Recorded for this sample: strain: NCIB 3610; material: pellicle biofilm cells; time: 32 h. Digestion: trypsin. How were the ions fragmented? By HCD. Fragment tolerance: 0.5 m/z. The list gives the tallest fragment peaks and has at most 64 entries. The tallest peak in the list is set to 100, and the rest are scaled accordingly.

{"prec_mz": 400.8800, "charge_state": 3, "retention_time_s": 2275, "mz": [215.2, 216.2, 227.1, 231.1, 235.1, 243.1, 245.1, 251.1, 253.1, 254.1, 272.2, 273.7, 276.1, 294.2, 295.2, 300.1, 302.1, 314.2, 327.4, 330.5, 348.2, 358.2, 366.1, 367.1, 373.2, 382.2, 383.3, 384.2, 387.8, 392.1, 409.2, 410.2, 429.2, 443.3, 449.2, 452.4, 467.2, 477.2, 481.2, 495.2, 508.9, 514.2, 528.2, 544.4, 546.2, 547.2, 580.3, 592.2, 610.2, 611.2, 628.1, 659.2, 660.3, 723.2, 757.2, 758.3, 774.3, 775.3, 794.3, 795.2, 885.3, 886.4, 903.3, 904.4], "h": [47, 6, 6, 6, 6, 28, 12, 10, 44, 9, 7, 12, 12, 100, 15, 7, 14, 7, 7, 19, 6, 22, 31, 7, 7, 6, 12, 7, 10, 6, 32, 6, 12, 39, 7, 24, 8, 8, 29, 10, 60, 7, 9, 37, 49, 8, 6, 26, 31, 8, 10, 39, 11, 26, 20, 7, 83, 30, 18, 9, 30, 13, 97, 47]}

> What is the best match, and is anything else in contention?
1. IALEDLHDFK (0.99)

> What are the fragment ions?
y2 294.2; y7 903.3; y6 774.3; y8^2+ 508.9; y4 546.2; y7 13C 904.4; y5 659.2; y9^2+ 544.4; y3 409.2; y6 13C 775.3; y7^2+ 452.4; y5^2+ 330.5; y4^2+ 273.7; y2-18 276.1; y5 13C 660.3; y6^2+ or b7-18^2+ 387.8; y4-18 or b9^2+ 528.2; y4 13C 547.2; y3 13C 410.2; y3-17 392.1

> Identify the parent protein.
FMN reductase [NAD(P)H] (nfrA2, P94424), residues 88 to 97.

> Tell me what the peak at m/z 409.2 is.
Ion y3 is the peak at m/z 409.2: the last 3 residues (DFK), charge 1+.